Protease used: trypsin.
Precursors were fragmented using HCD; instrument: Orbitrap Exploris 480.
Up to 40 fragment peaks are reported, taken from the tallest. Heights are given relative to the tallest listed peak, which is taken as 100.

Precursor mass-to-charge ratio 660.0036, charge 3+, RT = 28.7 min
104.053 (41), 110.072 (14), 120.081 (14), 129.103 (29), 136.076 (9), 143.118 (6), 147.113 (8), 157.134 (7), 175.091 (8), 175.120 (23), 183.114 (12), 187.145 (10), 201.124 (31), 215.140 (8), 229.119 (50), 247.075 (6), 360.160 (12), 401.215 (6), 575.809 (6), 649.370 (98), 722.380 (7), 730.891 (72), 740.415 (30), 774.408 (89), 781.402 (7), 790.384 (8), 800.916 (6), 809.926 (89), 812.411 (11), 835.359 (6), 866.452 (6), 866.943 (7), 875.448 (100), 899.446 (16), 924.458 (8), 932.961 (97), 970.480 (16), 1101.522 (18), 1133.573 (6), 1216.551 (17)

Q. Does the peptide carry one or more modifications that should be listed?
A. No.

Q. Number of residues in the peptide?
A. Residues: 17.

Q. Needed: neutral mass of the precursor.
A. 1976.989 Da [(m/z − 1.00728) × 3].

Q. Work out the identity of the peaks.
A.
| m/z | ion |
|---|---|
| 104.053 | imm(M) |
| 136.076 | imm(Y) |
| 175.120 | y1 |
| 187.145 | int. TL-CO |
| 201.124 | a2 |
| 215.140 | int. TL |
| 229.119 | b2 |
| 247.075 | int. DM |
| 360.160 | b3 |
| 575.809 | y9++ |
| 649.370 | y5 |
| 722.380 | y12-NH3++ |
| 730.891 | y12++ |
| 774.408 | y13++ |
| 800.916 | y14-H2O++ |
| 809.926 | y14++ |
| 875.448 | y15++ |
| 932.961 | y16++ |
| 1133.573 | y9-NH3 |

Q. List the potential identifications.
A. IDMASPNVVMRDPTLYR [0.99]